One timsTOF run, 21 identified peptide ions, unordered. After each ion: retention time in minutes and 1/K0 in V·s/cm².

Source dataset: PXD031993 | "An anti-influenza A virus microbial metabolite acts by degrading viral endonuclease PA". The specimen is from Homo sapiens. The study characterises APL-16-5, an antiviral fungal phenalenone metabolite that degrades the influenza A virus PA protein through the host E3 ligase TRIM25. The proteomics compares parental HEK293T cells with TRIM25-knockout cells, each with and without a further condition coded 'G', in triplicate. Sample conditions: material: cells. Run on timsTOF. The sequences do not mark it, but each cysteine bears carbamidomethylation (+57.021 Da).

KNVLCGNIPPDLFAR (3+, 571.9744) RT 57.9 min; 1/K0 = 0.816
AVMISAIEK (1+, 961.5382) RT 35.8 min; 1/K0 = 1.279
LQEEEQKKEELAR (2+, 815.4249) RT 7.7 min; 1/K0 = 1.083
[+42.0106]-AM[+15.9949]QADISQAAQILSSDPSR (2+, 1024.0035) RT 42.7 min; 1/K0 = 1.208
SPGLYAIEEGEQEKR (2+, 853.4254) RT 31.9 min; 1/K0 = 1.127
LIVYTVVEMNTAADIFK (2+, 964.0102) RT 84.5 min; 1/K0 = 1.169
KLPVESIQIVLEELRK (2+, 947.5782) RT 78.1 min; 1/K0 = 1.242
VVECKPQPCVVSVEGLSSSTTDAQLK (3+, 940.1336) RT 47.6 min; 1/K0 = 0.983
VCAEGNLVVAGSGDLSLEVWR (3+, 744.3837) RT 78.4 min; 1/K0 = 0.925
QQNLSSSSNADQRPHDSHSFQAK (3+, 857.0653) RT 8.1 min; 1/K0 = 1.068
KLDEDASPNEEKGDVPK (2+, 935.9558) RT 10.5 min; 1/K0 = 1.121
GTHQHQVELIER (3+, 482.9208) RT 12.6 min; 1/K0 = 0.813
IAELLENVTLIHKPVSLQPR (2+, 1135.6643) RT 63.2 min; 1/K0 = 1.305
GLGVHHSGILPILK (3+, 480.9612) RT 44.1 min; 1/K0 = 0.874
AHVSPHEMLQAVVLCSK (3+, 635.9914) RT 46.5 min; 1/K0 = 0.925
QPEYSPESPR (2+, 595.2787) RT 13.9 min; 1/K0 = 0.929
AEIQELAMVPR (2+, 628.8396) RT 51.9 min; 1/K0 = 0.972
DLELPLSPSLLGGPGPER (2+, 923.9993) RT 82.7 min; 1/K0 = 1.094
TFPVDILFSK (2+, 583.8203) RT 80.3 min; 1/K0 = 0.889
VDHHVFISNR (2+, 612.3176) RT 12.0 min; 1/K0 = 0.937
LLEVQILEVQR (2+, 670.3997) RT 65.2 min; 1/K0 = 0.952